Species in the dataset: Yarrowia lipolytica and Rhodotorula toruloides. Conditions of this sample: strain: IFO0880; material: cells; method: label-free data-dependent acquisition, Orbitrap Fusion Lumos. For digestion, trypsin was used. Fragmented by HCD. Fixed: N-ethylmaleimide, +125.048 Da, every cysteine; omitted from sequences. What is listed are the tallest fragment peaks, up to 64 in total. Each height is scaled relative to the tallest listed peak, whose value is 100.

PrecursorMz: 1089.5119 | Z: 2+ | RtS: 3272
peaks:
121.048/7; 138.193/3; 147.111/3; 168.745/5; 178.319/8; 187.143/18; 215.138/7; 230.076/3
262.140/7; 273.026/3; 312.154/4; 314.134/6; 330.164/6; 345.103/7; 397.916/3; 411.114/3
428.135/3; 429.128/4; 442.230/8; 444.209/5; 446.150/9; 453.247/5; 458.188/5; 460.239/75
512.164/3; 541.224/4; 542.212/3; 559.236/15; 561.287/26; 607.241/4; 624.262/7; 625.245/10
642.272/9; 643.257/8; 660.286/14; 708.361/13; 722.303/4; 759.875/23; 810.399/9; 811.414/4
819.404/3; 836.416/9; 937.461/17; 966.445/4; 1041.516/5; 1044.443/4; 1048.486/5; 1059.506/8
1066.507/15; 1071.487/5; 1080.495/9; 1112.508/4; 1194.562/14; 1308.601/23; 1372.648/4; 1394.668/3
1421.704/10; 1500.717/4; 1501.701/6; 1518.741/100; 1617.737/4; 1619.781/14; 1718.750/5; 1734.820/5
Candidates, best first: {"TLDNDTPLNQETQFTPTDK": "99%"}
Mods: none | Precursor error: -1.5 ppm | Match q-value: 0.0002 | Protein match: 1-phosphatidylinositol 4-kinase (FGENESH: predicted gene_7.54, A0A0K3CFU3) | Protein positions: 1113-1131 | Species: Rhodotorula toruloides | Neutral mass: 2177.009 Da | Residues whose order the peaks leave open: T1-L2, P7-L8, P16-T17
Marked peaks: 147.111 y1, 187.143 a2, 215.138 b2, 230.076 int DN, 262.140 y2, 312.154 b3-H2O, 314.134 int DTP, 330.164 b3, 345.103 int DND, 442.230 y4-H2O, 444.209 b4, 446.150 int DNDT, 453.247 int PLNQ, 458.188 int LDND, 460.239 y4, 541.224 b5-H2O, 542.212 b5-NH3, 559.236 b5, 561.287 y5, 642.272 b6-H2O, 643.257 b6-NH3, 660.286 b6, 708.361 y6, 759.875 y13(2+), 810.399 y14(2+), 836.416 y7, 937.461 y8, 966.445 b9-H2O, 1048.486 y9-H2O, 1066.507 y9, 1194.562 y10, 1308.601 y11, 1518.741 y13, 1617.737 b14, 1619.781 y14, 1734.820 y15